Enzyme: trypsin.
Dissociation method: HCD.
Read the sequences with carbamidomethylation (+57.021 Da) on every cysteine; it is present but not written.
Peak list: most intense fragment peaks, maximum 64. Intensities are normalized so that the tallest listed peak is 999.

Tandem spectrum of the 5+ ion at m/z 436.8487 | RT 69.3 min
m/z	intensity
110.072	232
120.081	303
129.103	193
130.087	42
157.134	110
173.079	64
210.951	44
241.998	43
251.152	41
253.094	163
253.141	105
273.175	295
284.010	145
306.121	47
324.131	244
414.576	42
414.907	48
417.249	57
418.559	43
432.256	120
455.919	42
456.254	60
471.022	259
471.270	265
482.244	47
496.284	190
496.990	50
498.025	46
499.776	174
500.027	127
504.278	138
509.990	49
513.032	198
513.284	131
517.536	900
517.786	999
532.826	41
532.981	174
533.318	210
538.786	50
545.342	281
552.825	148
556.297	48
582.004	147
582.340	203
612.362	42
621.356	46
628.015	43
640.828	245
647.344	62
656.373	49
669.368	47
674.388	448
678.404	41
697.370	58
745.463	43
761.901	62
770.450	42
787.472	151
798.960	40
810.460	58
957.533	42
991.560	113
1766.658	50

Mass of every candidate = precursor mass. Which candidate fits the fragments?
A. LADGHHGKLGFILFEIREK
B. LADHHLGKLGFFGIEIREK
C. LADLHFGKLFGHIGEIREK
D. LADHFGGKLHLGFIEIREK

LADHFGGKLHLGFIEIREK, option D. Tally of matched b and y ions: 4 for A, 9 for B, 5 for C and 16 for D.

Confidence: 0.90
Peak annotations:
- 110.072: imm H
- 120.081: imm F
- 129.103: y1-H2O
- 130.087: y1-NH3
- 157.134: a2
- 273.175: y4++
- 324.131: ADH internal
- 414.576: y10+++
- 414.907: y10+++ isotope
- 432.256: y3
- 496.284: y8++
- 532.981: y14+++
- 533.318: y14+++ isotope
- 538.786: b10++
- 545.342: y4
- 552.825: y9++
- 582.004: y15+++
- 582.340: y15+++ isotope
- 621.356: y10++
- 656.373: y5-H2O
- 674.388: y5
- 697.370: b13++
- 770.450: y13++
- 787.472: y6
- 798.960: y14++
- 991.560: y8